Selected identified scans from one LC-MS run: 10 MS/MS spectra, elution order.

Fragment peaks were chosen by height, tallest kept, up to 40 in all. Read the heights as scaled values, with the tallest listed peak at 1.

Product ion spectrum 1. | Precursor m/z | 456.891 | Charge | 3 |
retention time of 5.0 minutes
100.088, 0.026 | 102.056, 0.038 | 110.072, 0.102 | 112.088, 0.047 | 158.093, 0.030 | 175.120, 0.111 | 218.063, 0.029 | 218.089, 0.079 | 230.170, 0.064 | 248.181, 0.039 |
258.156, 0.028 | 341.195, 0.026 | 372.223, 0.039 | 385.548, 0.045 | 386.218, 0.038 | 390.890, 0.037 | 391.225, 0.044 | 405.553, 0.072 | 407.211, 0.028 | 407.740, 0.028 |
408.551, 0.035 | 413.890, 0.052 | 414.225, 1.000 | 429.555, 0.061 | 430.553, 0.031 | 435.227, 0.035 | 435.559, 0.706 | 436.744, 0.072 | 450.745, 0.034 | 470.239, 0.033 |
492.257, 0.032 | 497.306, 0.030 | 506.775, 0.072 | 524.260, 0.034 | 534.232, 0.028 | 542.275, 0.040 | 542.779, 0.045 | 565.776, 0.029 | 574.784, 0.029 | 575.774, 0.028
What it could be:
- [TMT6plex]-RQQEEM[Oxidation]M[Oxidation]R (prob. 90%)
Backbone bonds with an ion: 4 of 7
Observed mass: 1367.651 Da
Ion assignments: 175.12 -> y1 | 386.22 -> b4(2+) | 450.75 -> b5(2+) | 524.26 -> b6(2+) | 158.09 -> y1-NH3 | 258.16 -> y2-CH4SO | 534.23 -> y4-CH4SO | 497.31 -> b2-NH3 | 435.56 -> p-CH4SO(3+) | 102.06 -> imm. E | 112.09 -> imm. R-NH3 | 230.17 -> intact tag

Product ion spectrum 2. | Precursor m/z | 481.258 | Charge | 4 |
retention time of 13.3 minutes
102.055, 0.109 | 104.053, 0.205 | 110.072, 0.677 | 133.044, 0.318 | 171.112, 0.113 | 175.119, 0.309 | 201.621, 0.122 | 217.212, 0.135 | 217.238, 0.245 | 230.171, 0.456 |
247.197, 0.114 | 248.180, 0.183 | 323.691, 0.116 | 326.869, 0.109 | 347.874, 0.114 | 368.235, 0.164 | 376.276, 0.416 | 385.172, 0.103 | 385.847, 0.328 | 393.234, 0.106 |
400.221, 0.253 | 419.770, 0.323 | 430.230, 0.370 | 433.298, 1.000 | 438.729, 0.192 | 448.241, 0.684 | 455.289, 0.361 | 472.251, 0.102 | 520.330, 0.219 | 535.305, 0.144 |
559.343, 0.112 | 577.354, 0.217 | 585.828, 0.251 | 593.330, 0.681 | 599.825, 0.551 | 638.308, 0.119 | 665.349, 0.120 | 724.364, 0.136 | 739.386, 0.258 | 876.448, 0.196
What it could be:
- [TMT6plex]-K[TMT6plex]NHAC[Carbamidomethyl]EMC[Carbamidomethyl]GK[TMT6plex] (prob. 99%)
Backbone bonds with an ion: 7 of 9
Observed mass: 1921.003 Da
Ion assignments: 376.28 -> y1 | 433.30 -> y2 | 593.33 -> y3 | 724.36 -> y4 | 419.77 -> b3(2+) | 455.29 -> b4(2+) | 535.31 -> b5(2+) | 599.83 -> b6(2+) | 400.22 -> b6(3+) | 665.35 -> b7(2+) | 102.06 -> imm. E | 104.05 -> imm. M | 110.07 -> imm. H | 133.04 -> imm. C(cam) | 230.17 -> intact tag

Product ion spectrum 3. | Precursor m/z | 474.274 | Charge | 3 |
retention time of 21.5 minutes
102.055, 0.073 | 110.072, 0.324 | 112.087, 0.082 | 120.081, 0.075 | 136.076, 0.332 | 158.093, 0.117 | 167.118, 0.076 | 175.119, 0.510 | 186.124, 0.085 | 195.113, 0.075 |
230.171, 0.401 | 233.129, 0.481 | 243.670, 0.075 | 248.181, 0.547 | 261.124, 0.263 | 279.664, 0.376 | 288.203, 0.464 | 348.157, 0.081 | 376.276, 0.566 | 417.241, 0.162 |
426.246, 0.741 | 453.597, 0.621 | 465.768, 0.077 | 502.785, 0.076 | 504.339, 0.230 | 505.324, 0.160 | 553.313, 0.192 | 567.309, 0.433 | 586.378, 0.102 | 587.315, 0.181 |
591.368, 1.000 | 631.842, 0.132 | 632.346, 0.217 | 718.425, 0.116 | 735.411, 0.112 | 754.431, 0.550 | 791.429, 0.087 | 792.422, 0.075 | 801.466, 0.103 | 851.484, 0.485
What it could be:
- [TMT6plex]-VVGTAGSDEK[TMT6plex] (prob. 90%)
Backbone bonds with an ion: 4 of 9
Observed mass: 1419.800 Da
Ion assignments: 376.28 -> y1 | 505.32 -> y2 | 586.38 -> b4 | 801.47 -> b7 | 102.06 -> imm. E | 230.17 -> intact tag

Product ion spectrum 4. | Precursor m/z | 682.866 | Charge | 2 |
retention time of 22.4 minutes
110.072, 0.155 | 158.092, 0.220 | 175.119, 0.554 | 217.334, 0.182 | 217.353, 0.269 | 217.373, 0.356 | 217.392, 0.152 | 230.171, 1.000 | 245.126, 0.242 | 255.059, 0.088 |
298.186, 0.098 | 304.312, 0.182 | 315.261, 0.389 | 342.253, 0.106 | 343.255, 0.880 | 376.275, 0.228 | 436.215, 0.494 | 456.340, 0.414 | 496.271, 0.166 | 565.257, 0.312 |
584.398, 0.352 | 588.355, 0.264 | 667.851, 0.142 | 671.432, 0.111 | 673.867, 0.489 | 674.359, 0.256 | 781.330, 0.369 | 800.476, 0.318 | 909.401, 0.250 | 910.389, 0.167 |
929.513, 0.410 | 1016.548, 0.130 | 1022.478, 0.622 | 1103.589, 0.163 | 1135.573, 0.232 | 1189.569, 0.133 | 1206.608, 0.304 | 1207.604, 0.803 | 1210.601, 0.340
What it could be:
- [TMT6plex]-LLQSEESSSR (prob. 99%)
Backbone bonds with an ion: 9 of 9
Observed mass: 1363.717 Da
Ion assignments: 175.12 -> y1 | 436.22 -> y4 | 565.26 -> y5 | 781.33 -> y7 | 909.40 -> y8 | 1022.48 -> y9 | 343.26 -> b1 | 456.34 -> b2 | 584.40 -> b3 | 671.43 -> b4 | 800.48 -> b5 | 929.51 -> b6 | 1016.55 -> b7 | 1103.59 -> b8 | 158.09 -> y1-NH3 | 245.13 -> y2-NH3 | 315.26 -> a1 | 673.87 -> p-H2O(2+) | 674.36 -> p-NH3(2+) | 230.17 -> intact tag

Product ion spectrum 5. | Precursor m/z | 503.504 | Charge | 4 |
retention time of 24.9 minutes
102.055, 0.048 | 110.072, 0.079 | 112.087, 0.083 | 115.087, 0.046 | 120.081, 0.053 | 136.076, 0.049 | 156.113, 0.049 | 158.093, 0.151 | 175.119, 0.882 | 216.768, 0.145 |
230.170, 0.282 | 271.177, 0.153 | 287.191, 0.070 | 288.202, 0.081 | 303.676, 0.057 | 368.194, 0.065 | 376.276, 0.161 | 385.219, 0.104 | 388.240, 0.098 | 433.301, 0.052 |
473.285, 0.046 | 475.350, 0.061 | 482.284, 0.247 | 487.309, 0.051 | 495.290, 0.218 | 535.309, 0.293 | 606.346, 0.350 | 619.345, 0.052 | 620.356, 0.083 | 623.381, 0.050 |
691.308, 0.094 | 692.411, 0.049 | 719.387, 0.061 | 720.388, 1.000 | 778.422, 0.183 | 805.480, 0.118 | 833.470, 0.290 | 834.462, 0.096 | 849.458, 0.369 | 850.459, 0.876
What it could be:
- [TMT6plex]-DSDSGLEQMSIGHHIR (prob. 90%)
Backbone bonds with an ion: 4 of 15
Observed mass: 2009.987 Da
Ion assignments: 175.12 -> y1 | 288.20 -> y2 | 619.35 -> y5 | 691.31 -> b5 | 158.09 -> y1-NH3 | 271.18 -> y2-NH3 | 102.06 -> imm. E | 110.07 -> imm. H | 112.09 -> imm. R-NH3 | 230.17 -> intact tag

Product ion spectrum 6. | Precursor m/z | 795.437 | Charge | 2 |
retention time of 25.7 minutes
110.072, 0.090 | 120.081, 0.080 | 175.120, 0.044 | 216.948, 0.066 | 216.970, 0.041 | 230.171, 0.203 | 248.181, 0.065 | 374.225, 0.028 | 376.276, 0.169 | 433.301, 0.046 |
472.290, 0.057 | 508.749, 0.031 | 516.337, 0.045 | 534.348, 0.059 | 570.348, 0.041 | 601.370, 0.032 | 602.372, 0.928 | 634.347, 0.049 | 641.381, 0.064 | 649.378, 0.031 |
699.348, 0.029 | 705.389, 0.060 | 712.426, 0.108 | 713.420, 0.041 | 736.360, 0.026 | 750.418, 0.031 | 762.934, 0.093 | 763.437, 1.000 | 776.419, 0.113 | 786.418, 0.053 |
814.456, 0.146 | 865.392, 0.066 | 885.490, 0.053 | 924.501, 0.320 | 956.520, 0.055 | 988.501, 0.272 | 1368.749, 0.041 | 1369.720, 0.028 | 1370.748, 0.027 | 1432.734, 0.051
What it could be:
- [TMT6plex]-GSM[Oxidation]IAAPDPEK[TMT6plex] (prob. 99%)
Backbone bonds with an ion: 6 of 10
Observed mass: 1588.859 Da
Ion assignments: 376.28 -> y1 | 602.37 -> y3 | 814.46 -> y5 | 885.49 -> y6 | 956.52 -> y7 | 374.23 -> b2 | 634.35 -> b4 | 776.42 -> b6 | 988.50 -> b8 | 570.35 -> b4-CH4SO | 641.38 -> b5-CH4SO | 712.43 -> b6-CH4SO | 924.50 -> b8-CH4SO | 763.44 -> p-CH4SO(2+) | 230.17 -> intact tag

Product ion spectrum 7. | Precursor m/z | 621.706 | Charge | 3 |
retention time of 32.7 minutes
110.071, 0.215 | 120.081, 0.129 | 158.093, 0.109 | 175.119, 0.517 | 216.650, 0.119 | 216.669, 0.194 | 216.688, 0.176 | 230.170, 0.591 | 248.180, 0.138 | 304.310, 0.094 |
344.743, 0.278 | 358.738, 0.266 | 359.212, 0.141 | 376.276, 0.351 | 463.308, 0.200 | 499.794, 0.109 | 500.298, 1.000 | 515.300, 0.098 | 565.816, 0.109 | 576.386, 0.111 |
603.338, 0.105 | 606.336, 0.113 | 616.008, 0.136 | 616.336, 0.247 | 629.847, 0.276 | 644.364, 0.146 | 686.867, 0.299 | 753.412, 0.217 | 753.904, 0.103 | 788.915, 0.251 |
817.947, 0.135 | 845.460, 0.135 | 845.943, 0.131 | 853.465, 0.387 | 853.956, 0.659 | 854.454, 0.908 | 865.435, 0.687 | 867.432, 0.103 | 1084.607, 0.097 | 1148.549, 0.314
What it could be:
- [TMT6plex]-EK[TMT6plex]AEEELLSK[TMT6plex] (prob. 90%)
Backbone bonds with an ion: 5 of 9
Observed mass: 1862.096 Da
Ion assignments: 376.28 -> y1 | 463.31 -> y2 | 576.39 -> y3 | 359.21 -> b1 | 358.74 -> b2(2+) | 644.36 -> b7(2+) | 565.82 -> y8-NH3(2+) | 230.17 -> intact tag

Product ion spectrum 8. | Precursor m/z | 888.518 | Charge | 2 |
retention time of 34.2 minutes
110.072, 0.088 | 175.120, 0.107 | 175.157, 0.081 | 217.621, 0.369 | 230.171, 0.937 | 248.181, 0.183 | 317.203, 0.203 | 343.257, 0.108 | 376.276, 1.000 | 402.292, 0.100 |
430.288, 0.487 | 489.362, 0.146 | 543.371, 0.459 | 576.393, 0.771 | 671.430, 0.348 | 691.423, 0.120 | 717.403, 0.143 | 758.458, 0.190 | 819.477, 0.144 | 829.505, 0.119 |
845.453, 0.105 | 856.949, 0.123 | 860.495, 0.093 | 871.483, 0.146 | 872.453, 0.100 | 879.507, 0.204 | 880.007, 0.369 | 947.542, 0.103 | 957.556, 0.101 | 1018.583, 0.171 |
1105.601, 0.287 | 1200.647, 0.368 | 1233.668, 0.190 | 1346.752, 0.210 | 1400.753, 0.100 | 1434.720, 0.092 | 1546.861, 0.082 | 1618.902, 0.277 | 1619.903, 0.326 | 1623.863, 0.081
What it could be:
- [TMT6plex]-SIIQSAQQDSIK[TMT6plex] (prob. 99%)
Backbone bonds with an ion: 11 of 11
Observed mass: 1775.021 Da
Ion assignments: 376.28 -> y1 | 489.36 -> y2 | 576.39 -> y3 | 691.42 -> y4 | 819.48 -> y5 | 947.54 -> y6 | 1018.58 -> y7 | 1105.60 -> y8 | 1233.67 -> y9 | 1346.75 -> y10 | 317.20 -> b1 | 430.29 -> b2 | 543.37 -> b3 | 671.43 -> b4 | 758.46 -> b5 | 829.51 -> b6 | 957.56 -> b7 | 1200.65 -> b9 | 1400.75 -> b11 | 402.29 -> a2 | 879.51 -> p-H2O(2+) | 880.01 -> p-NH3(2+) | 230.17 -> intact tag

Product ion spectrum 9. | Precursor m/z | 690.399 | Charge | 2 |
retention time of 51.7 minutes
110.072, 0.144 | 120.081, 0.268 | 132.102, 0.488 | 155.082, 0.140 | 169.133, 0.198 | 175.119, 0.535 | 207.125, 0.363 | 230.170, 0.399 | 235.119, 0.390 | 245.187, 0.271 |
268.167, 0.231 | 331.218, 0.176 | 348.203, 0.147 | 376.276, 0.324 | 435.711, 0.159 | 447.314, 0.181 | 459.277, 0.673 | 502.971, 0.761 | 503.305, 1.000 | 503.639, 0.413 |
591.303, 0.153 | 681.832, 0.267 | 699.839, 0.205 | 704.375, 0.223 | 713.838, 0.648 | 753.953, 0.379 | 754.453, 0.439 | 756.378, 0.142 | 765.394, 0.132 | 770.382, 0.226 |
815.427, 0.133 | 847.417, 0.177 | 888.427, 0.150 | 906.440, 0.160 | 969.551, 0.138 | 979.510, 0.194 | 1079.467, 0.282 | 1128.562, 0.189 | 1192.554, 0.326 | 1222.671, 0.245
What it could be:
- [TMT6plex]-TMEIFQLLR (prob. 90%)
Backbone bonds with an ion: 5 of 8
Observed mass: 1378.783 Da
Ion assignments: 175.12 -> y1 | 331.22 -> b1 | 591.30 -> b3 | 704.38 -> b4 | 979.51 -> b6 | 120.08 -> imm. F | 230.17 -> intact tag

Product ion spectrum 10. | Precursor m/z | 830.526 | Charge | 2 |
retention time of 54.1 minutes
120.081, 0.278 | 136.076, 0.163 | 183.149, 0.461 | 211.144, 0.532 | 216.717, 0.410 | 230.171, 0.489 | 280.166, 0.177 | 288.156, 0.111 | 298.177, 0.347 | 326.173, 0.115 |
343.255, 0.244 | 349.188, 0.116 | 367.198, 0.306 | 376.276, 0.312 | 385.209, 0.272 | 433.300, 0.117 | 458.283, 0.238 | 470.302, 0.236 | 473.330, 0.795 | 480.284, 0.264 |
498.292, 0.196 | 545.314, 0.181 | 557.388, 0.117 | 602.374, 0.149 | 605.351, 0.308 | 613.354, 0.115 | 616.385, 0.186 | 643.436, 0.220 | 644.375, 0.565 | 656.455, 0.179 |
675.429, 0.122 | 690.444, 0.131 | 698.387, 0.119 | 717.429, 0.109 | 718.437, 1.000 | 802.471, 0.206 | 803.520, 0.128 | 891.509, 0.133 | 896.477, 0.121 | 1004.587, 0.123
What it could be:
- [TMT6plex]-LTLVISELEGK[TMT6plex] (prob. 90%)
Backbone bonds with an ion: 7 of 10
Observed mass: 1659.037 Da
Ion assignments: 376.28 -> y1 | 433.30 -> y2 | 675.43 -> y4 | 891.51 -> y6 | 1004.59 -> y7 | 343.26 -> b1 | 557.39 -> b3 | 656.46 -> b4 | 545.31 -> y3-NH3 | 230.17 -> intact tag

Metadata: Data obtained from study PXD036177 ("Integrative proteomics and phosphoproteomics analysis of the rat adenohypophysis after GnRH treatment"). Organism: Rattus norvegicus. Sample conditions: material: adenohypophysis; multiplexed conditions: negative control and GnRH (gonadorelin) treated. Protease used: trypsin. Acquisition details: instrument Q Exactive HF, fragmentation HCD.